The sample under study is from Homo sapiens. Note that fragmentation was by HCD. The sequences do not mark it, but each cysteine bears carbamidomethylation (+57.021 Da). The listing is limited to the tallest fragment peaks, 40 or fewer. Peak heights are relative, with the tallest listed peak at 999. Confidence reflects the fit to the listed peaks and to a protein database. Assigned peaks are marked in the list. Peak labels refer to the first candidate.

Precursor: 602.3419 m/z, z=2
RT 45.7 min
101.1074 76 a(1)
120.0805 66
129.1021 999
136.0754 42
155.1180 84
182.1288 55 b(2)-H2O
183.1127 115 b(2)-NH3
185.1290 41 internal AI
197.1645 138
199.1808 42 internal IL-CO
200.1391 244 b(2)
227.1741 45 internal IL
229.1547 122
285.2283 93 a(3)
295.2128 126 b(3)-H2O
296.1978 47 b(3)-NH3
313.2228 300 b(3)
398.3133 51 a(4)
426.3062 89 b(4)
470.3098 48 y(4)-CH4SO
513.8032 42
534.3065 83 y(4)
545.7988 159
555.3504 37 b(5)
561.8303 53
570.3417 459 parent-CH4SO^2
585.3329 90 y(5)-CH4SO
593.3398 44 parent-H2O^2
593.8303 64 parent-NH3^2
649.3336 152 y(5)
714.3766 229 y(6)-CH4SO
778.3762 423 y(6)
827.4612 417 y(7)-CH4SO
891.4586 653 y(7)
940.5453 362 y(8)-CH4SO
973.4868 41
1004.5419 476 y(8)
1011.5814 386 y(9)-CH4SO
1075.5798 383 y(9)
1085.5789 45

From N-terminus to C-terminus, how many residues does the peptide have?
Number of residues: 10.

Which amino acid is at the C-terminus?
Leucine or isoleucine (L/I).

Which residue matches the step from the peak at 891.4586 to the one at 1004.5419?
Gap 113.0833: leucine or isoleucine (L/I), residue mass 113.0841.

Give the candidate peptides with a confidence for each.
KAILEDM[Oxidation]VRL - 99%

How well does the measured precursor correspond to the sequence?
Error 0.0 ppm vs. calculated m/z 602.3419.

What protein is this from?
Long-chain-fatty-acid--CoA ligase 1 (ACSL1, P33121), residues 632 to 641; the same sequence is also encoded elsewhere (other genes: 1).